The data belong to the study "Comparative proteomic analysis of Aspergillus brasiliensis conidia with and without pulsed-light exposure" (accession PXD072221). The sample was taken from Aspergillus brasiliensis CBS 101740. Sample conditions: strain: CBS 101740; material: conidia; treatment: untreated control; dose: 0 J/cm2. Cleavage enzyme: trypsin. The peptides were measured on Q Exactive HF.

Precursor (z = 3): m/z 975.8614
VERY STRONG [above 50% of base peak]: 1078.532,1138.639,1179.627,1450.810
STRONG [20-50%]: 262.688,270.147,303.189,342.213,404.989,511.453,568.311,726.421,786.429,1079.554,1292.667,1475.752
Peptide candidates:
  KAAAPEPPASSAPATQPSKPLAAPVDVASAK	tentative, 60%
  anything else	tentative, 40%
What each peak is: 342.21 [b4], 568.31 [b6], 786.43 [y8], 1078.53 [b12], 1138.64 [y12], 1179.63 [y25(2+)], 1292.67 [y27(2+)], 1450.81 [y15], 1475.75 [b16]